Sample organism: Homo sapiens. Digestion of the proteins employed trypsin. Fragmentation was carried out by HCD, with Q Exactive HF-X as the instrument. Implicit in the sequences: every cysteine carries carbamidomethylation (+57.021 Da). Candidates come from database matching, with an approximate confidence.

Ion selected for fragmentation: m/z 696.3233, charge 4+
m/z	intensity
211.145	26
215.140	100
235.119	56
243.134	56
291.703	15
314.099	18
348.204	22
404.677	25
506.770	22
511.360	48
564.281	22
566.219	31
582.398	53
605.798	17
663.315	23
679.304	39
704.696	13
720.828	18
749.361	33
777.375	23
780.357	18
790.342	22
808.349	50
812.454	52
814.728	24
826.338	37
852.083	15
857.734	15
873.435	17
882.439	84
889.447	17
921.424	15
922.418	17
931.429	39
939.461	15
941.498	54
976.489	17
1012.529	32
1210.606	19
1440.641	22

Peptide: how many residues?
Its length is 24 residues.

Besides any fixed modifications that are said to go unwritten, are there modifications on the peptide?
Yes. Mods: phosphorylation on T14, a SILAC label on K23 and a heavy SILAC label on R24.

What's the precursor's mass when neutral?
Result 2781.264 Da; calc: (m/z − 1.00728) × 4.

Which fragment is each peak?
511.360 y4; 582.398 y5 +A; 291.703 y5++; 812.454 y7 +DD; 941.498 y8 +E; 1012.529 y9 +A; 506.770 y9++; 564.281 y10++ +D; 931.429 y16++; 243.134 b2 +IE; 808.349 b7; 404.677 b7++; 921.424 b8 +I; 1210.606 y11-H3PO4; 605.798 y11-H3PO4++; 663.315 y12-H3PO4++; 1440.641 y13-H3PO4; 720.828 y13-H3PO4++; 777.375 y14-H3PO4++; 882.439 y16-H3PO4++; 922.418 y16-H2O++; 790.342 b7-H2O; 215.140 a2; 780.357 a7; 211.145 internal-IP; 235.119 internal-PH; 348.204 internal-PHI

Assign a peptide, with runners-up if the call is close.
1) IEDSEPHIPLIDDT[+79.9663]DAEDDAPTK[+4.0251]R[+6.0201] - almost certain

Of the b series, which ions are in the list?
b2, b7 and b8.

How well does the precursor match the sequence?
m/z (calc) = 696.3230; error = +0.5 ppm.